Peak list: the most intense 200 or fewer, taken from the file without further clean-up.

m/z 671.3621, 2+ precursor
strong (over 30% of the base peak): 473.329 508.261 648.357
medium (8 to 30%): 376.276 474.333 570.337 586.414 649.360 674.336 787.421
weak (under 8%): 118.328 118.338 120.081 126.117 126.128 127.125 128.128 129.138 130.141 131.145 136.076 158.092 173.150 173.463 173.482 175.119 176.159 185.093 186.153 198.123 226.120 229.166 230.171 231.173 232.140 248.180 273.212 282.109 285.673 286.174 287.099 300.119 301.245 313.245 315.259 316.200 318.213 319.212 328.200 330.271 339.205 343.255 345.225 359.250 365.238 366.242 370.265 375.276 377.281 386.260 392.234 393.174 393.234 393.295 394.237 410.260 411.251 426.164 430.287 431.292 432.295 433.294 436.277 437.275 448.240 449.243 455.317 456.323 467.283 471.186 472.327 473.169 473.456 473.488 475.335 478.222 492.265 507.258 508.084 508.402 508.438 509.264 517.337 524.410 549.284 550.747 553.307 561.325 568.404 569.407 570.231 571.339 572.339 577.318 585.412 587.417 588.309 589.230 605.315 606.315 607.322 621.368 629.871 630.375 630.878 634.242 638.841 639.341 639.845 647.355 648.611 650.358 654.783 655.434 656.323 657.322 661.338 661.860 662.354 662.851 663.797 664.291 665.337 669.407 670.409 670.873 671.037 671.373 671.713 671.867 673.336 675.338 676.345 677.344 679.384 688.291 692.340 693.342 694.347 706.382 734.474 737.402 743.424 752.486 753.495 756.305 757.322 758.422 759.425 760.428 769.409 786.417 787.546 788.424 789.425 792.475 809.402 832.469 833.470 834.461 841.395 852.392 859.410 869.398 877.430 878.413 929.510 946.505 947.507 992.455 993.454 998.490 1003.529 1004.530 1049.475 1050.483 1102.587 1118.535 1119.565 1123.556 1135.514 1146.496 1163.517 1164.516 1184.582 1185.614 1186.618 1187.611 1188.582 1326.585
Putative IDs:
- [+229.1629]-YDPC[+47.9847]LPK[+229.1629]: fairly high, 90%
Bonds covered: 6 of 6 | Measured neutral mass: 1340.710 Da | Order taken from the database: none
Labelled peaks:
m/z 126.12: reporter
m/z 126.13: reporter
m/z 127.13: reporter
m/z 128.13: reporter
m/z 129.14: reporter
m/z 130.14: reporter
m/z 131.15: reporter
m/z 136.08: imm(Y)
m/z 230.17: tag ion
m/z 231.17: tag ion M+1
m/z 359.25: y1-NH3
m/z 365.24: a1
m/z 366.24: a1 M+1
m/z 376.28: y1
m/z 377.28: y1 M+1
m/z 393.23: b1
m/z 394.24: b1 M+1
m/z 455.32: y2-H2O
m/z 456.32: y2-H2O M+1
m/z 473.33: y2
m/z 474.33: y2 M+1
m/z 475.34: y2 M+2
m/z 508.26: b2
m/z 509.26: b2 M+1
m/z 568.40: y3-H2O
m/z 569.41: y3-H2O M+1
m/z 577.32: a3
m/z 586.41: y3
m/z 587.42: y3 M+1
m/z 605.32: b3
m/z 606.32: b3 M+1
m/z 607.32: b3 M+2
m/z 662.35: parent-H2O++
m/z 662.85: parent-H2O++ M+1
m/z 737.40: y4
m/z 756.31: b4
m/z 834.46: y5
m/z 841.40: a5
m/z 869.40: b5

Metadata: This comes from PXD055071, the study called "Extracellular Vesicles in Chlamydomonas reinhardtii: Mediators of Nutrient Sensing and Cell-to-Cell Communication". The origin of the sample is Chlamydomonas reinhardtii. Sample details: material: extracellular vesicles from culture medium. The digesting enzyme was trypsin. Instrument: Orbitrap Fusion (fragmentation by HCD).